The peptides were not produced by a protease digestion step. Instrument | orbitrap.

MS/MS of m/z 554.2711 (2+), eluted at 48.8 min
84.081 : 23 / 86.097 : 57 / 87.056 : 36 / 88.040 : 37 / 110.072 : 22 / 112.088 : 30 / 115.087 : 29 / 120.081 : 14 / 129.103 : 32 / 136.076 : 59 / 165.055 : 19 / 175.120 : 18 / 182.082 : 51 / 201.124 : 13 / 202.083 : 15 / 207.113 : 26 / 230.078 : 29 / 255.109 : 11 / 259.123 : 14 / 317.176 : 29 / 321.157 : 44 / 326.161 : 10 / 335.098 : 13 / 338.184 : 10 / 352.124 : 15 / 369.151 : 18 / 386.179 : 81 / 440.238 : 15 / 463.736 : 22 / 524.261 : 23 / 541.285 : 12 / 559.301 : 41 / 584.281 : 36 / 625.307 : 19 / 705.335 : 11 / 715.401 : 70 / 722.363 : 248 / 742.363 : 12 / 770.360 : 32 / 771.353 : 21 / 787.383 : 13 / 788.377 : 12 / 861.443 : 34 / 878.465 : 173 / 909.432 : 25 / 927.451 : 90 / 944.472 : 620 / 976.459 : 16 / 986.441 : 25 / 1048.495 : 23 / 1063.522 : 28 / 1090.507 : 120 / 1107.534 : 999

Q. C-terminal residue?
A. Tyrosine [Y].

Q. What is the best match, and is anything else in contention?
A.
1. NDRPTWRY: high

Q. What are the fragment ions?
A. 87.056: a1; 88.040: imm. D; 112.088: imm. R-NH3; 136.076: imm. Y; 182.082: y1; 202.083: a2; 230.078: b2; 321.157: y2-NH3; 338.184: y2; 369.151: b3-NH3; 386.179: b3; 463.736: b7++; 524.261: y3; 584.281: b5; 625.307: y4; 705.335: y5-NH3; 722.363: y5; 742.363: a6; 770.360: b6; 861.443: y6-NH3; 878.465: y6; 909.432: b7-NH3; 976.459: y7-NH3; 1107.534: prec

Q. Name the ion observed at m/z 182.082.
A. The signal at m/z 182.082 corresponds to y1, namely the last residue (Y), charge 1+.

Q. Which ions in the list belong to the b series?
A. b2, b3, b5, b6 and b7.

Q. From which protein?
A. Teneurin-2 (TENM2, Q9NT68), residues 2217 to 2224.

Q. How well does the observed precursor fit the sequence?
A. A theoretical m/z of 554.2701 puts the error at +1.7 ppm.